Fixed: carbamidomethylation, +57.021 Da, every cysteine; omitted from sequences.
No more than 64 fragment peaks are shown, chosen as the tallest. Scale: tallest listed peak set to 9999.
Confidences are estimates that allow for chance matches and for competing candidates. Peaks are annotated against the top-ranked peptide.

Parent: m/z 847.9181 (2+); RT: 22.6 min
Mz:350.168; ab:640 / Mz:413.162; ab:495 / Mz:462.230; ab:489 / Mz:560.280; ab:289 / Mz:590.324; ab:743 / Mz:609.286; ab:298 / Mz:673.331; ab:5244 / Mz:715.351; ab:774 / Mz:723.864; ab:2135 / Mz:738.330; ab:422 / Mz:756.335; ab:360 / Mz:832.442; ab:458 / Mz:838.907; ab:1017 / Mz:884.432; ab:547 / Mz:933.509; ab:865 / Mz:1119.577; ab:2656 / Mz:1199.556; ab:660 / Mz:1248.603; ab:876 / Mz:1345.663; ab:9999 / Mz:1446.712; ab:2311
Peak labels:
ion	m/z
b(3)	350.17
int(PEGE)	413.16
y(3)	462.23
y(9)^2+	560.28
y(4)	590.32
y(11)^2+	673.33
y(12)-17^2+	715.35
y(12)^2+	723.86
y(6)	832.44
prec-18^2+	838.91
y(7)	933.51
y(9)	1119.58
y(10)	1248.60
y(11)	1345.66
y(12)	1446.71
Candidate sequences:
1. TFTPEGETLEKWEK (firm)
Mods: none
Molecular formula: C77H115N17O26
Monoisotopic mass: 1693.8199 Da
Backbone bonds with an ion: 8 of 13
Organism: Arabidopsis thaliana
Neutral mass: 1693.822 Da

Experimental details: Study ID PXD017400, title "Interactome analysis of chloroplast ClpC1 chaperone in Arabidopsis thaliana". The specimen is from Arabidopsis thaliana. The sample: material: rosette leaf, StrepTactin affinity eluate. Proteolytic enzyme: trypsin. Source instrument: Q Exactive.